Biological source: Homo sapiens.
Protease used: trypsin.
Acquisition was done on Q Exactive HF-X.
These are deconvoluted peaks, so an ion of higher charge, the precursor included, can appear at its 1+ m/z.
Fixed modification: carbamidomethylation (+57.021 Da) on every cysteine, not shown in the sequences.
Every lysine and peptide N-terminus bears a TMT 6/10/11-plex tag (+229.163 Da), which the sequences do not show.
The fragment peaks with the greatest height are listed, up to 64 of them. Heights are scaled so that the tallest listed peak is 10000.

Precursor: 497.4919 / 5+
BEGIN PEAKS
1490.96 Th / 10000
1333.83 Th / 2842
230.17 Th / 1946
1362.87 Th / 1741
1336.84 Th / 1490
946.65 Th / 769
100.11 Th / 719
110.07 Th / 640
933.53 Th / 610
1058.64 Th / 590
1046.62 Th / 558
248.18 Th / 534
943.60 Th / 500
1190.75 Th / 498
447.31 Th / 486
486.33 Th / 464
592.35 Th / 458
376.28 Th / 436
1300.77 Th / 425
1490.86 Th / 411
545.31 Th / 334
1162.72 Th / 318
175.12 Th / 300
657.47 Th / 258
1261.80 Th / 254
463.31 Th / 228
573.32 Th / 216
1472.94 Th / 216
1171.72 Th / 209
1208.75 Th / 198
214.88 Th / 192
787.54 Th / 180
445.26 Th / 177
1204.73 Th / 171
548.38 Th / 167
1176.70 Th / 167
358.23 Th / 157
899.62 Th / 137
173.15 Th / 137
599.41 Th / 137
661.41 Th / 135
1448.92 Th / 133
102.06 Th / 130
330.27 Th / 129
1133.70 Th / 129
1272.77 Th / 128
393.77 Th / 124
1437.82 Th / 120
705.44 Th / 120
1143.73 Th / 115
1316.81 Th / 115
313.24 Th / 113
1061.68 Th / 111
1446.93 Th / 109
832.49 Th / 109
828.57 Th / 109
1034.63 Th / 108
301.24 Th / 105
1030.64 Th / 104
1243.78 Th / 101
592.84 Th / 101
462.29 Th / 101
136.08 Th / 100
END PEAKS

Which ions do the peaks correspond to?
m/z 175.12: y(1) +R
m/z 832.49: y(5)
m/z 933.53: y(6) +T
m/z 1046.62: y(7) +L
m/z 358.23: b(1) +Q
m/z 445.26: b(2) +S
m/z 573.32: b(3) +Q
m/z 1058.64: b(5) +QK
m/z 1171.72: b(6) +L
m/z 1300.77: b(7) +E
m/z 1437.82: b(8) +H
m/z 1030.64: a(5)
m/z 1143.73: a(6)
m/z 1272.77: a(7)
m/z 102.06: E immonium
m/z 110.07: H immonium
m/z 230.17: whole tag

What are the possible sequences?
QSQQKLEHLTGNKER 0.99

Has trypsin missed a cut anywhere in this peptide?
n = 2; after K5 and K13.

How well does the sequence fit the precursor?
A theoretical m/z of 497.4918 puts the error at +0.3 ppm.

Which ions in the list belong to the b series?
b1, b2, b3, b5, b6, b7 and b8.

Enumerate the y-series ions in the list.
y1, y5, y6 and y7.